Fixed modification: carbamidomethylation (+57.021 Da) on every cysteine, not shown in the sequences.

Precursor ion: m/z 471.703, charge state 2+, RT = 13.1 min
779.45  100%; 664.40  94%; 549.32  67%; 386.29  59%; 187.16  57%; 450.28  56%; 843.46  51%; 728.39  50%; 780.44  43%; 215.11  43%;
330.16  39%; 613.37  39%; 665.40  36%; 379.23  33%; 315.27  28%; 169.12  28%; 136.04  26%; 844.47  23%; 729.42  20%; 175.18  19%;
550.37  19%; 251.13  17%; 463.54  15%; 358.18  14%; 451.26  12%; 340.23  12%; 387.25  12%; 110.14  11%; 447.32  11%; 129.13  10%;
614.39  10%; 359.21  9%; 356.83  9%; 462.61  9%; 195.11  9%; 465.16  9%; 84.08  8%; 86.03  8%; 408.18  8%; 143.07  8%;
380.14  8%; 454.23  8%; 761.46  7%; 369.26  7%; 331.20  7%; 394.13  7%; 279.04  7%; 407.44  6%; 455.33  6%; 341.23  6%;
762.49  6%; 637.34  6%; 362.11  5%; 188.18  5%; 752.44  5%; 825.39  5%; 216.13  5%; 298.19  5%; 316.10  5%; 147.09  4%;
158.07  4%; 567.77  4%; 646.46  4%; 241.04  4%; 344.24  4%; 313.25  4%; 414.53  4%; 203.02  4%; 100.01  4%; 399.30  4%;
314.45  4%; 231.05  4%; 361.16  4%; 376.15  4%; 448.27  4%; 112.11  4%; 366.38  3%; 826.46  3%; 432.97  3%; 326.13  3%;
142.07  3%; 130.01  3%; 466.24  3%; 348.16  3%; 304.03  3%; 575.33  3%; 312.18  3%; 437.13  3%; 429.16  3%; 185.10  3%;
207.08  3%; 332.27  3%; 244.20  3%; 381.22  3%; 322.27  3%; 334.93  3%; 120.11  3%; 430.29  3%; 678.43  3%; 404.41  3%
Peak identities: y1 at 175.18 | y2 at 322.27 | y3 at 379.23 | y4 at 450.28 | y5 at 613.37 | y6 at 728.39 | y7 at 843.46 | b2 at 215.11 | b3 at 330.16 | y7-H2O at 825.39 | b3-H2O at 312.18 | a2 at 187.16 | precursor-H2O++ at 462.61 | imm. Y at 136.04 | y3 iso1 at 380.14 | y4 iso1 at 451.26 | y5 iso1 at 614.39 | y6 iso1 at 729.42 | y7 iso1 at 844.47
Putative peptide: VDDYAGM[Oxidation]R (99%)
Formula: C38H59N11O15S | Calculated mass: 941.3913 Da | Explained intensity: 36% | Backbone bonds with an ion: 7 of 7 | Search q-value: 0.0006 | From protein: Microtubule associated protein SPM2 (SPM2, S8GR18) | Precursor neutral mass: 941.391 Da

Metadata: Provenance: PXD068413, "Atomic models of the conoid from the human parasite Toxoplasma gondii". The sample material stems from Toxoplasma gondii. The protease here was trypsin. The peptides were measured on Orbitrap Eclipse. Low-resolution MS/MS; allow 0.5 m/z on fragment masses.